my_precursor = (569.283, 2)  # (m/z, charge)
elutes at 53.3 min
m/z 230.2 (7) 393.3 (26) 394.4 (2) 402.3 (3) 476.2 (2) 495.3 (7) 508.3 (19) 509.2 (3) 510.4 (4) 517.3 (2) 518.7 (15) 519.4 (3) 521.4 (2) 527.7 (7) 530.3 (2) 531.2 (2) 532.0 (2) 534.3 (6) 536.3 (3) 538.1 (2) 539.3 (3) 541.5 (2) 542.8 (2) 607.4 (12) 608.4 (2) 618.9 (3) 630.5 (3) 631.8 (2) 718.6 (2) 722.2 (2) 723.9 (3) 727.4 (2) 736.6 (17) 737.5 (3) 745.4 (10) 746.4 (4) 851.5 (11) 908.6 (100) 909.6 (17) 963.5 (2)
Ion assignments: 393.3: y3 +FAR, 508.3: y4 +D, 607.4: y5 +V, 736.6: y6 +E, 851.5: y7 +D, 908.6: y8 +G, 518.7: y9++ +K, 230.2: b2 +TK, 402.3: b4 +GD, 531.2: b5 +E, 630.5: b6 +V, 745.4: b7 +D, 963.5: b9 +FA, 394.4: y3 M+1, 509.2: y4 M+1, 608.4: y5 M+1, 737.5: y6 M+1, 746.4: b7 M+1, 909.6: y8 M+1
Putative peptide: TKGDEVDFAR
Probability: 99%
Lower-ranked matches: nothing close
PTMs: none; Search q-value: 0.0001; Residues whose order the peaks leave open: F8-A9

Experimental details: The sample analysed here came from Bos taurus. Conditions of this sample: material: brain cortex; health: healthy; treatment: adult (7-12 years). Protease: trypsin. The spectra come from LTQ Orbitrap, and fragmentation was by CID. Low-resolution MS/MS; allow 0.5 m/z on fragment masses.